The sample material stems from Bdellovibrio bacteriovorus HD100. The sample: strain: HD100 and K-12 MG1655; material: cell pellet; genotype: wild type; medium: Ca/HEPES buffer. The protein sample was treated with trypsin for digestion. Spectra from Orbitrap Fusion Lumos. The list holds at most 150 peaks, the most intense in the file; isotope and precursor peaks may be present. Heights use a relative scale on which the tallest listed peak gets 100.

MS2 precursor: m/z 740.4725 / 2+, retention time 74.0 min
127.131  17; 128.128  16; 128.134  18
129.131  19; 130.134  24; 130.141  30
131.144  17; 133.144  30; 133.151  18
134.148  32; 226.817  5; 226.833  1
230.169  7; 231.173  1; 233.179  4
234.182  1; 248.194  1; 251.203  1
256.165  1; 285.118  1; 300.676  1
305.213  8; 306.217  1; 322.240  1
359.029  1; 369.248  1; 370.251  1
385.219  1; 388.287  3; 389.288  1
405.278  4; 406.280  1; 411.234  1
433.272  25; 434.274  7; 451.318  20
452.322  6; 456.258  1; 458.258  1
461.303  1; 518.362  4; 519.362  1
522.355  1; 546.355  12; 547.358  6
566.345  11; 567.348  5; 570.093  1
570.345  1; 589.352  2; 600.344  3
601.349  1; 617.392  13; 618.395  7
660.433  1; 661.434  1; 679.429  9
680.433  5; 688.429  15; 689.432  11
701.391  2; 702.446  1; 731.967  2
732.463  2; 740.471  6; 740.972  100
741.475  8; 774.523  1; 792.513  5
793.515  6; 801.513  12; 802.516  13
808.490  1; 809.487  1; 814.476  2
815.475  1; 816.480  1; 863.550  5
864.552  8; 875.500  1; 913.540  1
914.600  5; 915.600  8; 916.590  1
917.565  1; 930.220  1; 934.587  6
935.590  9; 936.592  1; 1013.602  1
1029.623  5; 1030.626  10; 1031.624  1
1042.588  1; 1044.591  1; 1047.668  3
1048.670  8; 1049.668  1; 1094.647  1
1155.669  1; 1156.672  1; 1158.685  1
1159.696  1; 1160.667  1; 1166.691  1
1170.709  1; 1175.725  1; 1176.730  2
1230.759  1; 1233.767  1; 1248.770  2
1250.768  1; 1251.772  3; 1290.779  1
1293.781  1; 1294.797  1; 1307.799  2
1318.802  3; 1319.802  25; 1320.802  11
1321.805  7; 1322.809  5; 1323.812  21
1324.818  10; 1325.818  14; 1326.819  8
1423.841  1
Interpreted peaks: 127.13 reporter ion | 128.13 reporter ion | 128.13 reporter ion | 129.13 reporter ion | 130.13 reporter ion | 130.14 reporter ion | 131.14 reporter ion | 133.14 reporter ion | 133.15 reporter ion | 134.15 reporter ion | 256.17 int(IAA) | 305.21 intact tag | 306.22 intact tag isotope | 369.25 int(IAAL) | 370.25 int(IAAL) isotope | 405.28 a1 | 406.28 a1 isotope | 433.27 b1 | 434.27 b1 isotope | 451.32 y1 | 452.32 y1 isotope | 518.36 a2 | 519.36 a2 isotope | 546.36 b2 | 547.36 b2 isotope | 566.35 y2 | 567.35 y2 isotope | 617.39 b3 | 618.40 b3 isotope | 660.43 a4 | 679.43 y3 | 680.43 y3 isotope | 688.43 b4 | 689.43 b4 isotope | 740.47 prec++ | 792.51 y4 | 801.51 b5 | 863.55 y5 | 914.60 b6 | 917.57 y6-NH3 | 934.59 y6 | 1029.62 b7 | 1047.67 y7
Sequence: [TMTpro]-QIAALIDK[TMTpro] - secure
Calculated monoisotopic mass: 1478.9318 Da | Share of listed intensity explained: 56% | Bonds covered: 7 of 7 | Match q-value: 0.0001 | Source protein: DNA-directed RNA polymerase subunit beta' (rpoC, Q6MJ10) | Residues: 587-594 | Organism: Bdellovibrio bacteriovorus | Precursor neutral mass: 1478.930 Da | Order not fixed by the main ion series: none